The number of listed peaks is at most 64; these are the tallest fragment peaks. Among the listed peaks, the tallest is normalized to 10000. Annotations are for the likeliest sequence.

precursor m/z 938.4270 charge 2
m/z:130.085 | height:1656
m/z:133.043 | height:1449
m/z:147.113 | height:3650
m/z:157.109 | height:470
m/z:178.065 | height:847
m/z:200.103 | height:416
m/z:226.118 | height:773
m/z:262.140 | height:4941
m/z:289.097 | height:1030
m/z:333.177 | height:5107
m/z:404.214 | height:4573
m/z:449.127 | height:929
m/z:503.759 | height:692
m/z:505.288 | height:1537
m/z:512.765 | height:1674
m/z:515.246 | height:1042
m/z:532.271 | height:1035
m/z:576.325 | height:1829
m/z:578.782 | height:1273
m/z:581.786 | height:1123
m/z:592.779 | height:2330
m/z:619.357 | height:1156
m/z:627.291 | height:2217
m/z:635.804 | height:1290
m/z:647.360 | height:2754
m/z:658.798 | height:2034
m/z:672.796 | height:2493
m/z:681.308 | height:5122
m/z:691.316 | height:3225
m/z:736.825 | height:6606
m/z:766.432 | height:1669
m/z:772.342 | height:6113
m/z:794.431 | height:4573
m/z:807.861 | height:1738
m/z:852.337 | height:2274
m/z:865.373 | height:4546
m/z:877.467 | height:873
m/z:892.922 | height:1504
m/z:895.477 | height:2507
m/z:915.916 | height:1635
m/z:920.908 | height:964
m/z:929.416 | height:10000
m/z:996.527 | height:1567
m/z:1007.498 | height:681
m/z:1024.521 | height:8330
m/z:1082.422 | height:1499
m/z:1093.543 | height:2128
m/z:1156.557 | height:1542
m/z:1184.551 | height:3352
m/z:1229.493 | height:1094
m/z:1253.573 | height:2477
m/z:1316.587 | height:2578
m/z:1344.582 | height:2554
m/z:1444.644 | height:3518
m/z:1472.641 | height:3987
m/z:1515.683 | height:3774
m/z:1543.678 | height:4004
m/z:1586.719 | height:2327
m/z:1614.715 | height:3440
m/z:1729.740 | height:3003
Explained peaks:
147.113	y1
262.140	y2
333.177	y3
404.214	y4
532.271	y5
852.337	y7
1082.422	y9
1229.493	y10
505.288	b3
576.325	b4
647.360	b5
794.431	b6
895.477	b7
1024.521	b8
512.765	b8++
1184.551	b9
592.779	b9++
1344.582	b10
672.796	b10++
1472.641	b11
736.825	b11++
1543.678	b12
772.342	b12++
1614.715	b13
807.861	b13++
1729.740	b14
865.373	b14++
130.085	y1-NH3
515.246	y5-NH3
877.467	b7-H2O
1007.498	b8-NH3
503.759	b8-H2O++
766.432	a6
996.527	a8
1156.557	a9
1316.587	a10
1444.644	a11
1515.683	a12
1586.719	a13
929.416	p-H2O++
200.103	QA internal
289.097	C[Carbamidomethyl]Q internal
449.127	C[Carbamidomethyl]C[Carbamidomethyl]Q internal
133.043	Imm-C(cam)
Sequence: RYK[Carbamidomethyl]AAFTEC[Carbamidomethyl]C[Carbamidomethyl]QAADK
Posterior probability: 70%
Other possibilities: other [30%]
Measured neutral mass: 1874.839 Da

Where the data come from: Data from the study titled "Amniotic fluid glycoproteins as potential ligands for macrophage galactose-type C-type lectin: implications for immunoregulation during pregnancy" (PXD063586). Source species: Homo sapiens. The sample: material: amniotic fluid. Enzyme used for proteolysis: trypsin. The instrument was Orbitrap Exploris 480.